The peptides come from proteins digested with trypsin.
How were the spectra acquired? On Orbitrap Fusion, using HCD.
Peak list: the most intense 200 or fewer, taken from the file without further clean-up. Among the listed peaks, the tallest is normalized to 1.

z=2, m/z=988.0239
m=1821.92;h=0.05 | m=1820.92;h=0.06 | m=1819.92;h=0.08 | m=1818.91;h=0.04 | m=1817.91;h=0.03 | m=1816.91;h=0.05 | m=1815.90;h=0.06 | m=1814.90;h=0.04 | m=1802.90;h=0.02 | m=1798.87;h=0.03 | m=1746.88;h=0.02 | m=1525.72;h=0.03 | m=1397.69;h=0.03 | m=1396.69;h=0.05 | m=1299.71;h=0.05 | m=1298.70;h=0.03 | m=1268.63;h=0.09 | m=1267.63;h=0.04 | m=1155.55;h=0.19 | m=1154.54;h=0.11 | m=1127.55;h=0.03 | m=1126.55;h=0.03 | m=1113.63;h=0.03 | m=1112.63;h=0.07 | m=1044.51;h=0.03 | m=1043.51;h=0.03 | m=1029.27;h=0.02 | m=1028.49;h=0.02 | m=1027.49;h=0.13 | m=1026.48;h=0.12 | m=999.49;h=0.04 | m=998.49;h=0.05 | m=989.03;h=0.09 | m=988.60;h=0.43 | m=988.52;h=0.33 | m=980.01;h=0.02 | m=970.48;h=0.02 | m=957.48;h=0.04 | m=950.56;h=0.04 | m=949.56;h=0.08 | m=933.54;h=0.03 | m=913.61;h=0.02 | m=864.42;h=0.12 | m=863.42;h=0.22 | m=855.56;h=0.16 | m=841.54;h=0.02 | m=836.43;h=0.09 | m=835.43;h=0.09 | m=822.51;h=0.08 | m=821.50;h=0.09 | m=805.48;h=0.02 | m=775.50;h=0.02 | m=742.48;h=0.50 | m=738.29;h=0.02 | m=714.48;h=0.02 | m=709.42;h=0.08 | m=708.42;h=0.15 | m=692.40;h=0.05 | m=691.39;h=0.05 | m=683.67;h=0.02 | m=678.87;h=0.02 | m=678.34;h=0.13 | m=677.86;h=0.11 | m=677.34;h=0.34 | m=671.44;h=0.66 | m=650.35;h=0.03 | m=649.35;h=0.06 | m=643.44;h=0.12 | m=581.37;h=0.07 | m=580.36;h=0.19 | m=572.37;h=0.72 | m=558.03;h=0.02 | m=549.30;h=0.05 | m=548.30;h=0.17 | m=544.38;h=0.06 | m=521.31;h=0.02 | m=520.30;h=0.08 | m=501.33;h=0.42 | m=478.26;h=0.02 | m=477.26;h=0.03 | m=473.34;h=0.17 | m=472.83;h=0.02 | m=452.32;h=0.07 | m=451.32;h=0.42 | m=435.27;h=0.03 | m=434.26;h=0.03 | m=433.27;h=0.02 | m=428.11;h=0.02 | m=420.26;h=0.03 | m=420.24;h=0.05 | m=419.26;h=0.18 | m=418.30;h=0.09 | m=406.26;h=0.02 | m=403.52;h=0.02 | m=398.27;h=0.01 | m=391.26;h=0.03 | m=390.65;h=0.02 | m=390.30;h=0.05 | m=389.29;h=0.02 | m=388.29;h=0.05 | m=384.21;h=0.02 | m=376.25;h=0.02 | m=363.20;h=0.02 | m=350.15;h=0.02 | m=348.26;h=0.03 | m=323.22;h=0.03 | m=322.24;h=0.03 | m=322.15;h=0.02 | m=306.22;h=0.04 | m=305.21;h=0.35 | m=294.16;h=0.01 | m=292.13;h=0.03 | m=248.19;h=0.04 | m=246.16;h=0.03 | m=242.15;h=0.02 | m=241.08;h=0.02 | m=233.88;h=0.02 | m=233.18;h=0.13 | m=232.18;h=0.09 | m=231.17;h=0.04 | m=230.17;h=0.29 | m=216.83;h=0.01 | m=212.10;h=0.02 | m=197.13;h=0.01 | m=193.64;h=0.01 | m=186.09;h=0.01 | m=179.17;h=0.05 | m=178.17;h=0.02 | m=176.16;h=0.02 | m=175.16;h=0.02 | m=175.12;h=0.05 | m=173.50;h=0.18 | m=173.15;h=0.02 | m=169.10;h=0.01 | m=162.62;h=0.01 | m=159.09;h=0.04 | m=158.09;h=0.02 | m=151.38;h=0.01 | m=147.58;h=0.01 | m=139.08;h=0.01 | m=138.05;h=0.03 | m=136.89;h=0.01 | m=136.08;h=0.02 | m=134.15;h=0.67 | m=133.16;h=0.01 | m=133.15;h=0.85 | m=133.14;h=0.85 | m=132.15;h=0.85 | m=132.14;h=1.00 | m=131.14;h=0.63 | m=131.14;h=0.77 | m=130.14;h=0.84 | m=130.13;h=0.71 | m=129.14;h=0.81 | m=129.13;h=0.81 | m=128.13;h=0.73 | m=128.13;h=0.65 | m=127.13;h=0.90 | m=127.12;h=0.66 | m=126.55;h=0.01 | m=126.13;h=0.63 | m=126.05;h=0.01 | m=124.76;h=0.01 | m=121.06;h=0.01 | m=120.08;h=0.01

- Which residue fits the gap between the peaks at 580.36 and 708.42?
  Peak-to-peak difference 128.06; matches glutamine (Q), residue mass 128.06.

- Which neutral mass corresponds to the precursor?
  Neutral mass: 1974.033 Da; formula: (m/z − 1.00728) × 2.

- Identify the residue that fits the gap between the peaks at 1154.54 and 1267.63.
  The gap is 113.09, which matches leucine or isoleucine (L/I), residue mass 113.08.

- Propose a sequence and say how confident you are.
  (+304.21)-NEEWYQLQEK(+304.21)
ID confidence: 99%

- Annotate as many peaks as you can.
  reporter ion 126.13, reporter ion 127.12, reporter ion 127.13, reporter ion 128.13, reporter ion 128.13, reporter ion 129.13, reporter ion 129.14, reporter ion 130.13, reporter ion 130.14, reporter ion 131.14, reporter ion 131.14, reporter ion 132.14, reporter ion 132.15, reporter ion 133.14, reporter ion 133.15, reporter ion 133.16, reporter ion 134.15, imm(Y) 136.08, imm(W) 159.09, intact tag 305.21, intact tag isotope 306.22, a1 391.26, b1 419.26, b1 isotope 420.26, y1 451.32, y1 isotope 452.32, a2 520.30, a2 isotope 521.31, b2 548.30, b2 isotope 549.30, y2 580.36, y2 isotope 581.37, a3 649.35, a3 isotope 650.35, b3 677.34, b3 isotope 678.34, y3-NH3 691.39, y3-NH3 isotope 692.40, y3 708.42, y3 isotope 709.42, y4 821.50, y4 isotope 822.51, a4 835.43, a4 isotope 836.43, b4 863.42, b4 isotope 864.42, y5 949.56, y5 isotope 950.56, a5 998.49, a5 isotope 999.49, b5 1026.48, b5 isotope 1027.49, b5 2nd isotope 1028.49, y6 1112.63, y6 isotope 1113.63, a6 1126.55, a6 isotope 1127.55, b6 1154.54, b7 1267.63, y7 1298.70

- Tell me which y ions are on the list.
  y1, y2, y3, y4, y5, y6 and y7.

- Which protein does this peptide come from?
  Ankrd49 protein (Ankrd49, B1WC29), residues 59 to 68.

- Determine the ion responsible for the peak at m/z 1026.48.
  You are looking at b5 at m/z 1026.48, which corresponds to the first 5 residues (NEEWY), charge 1+.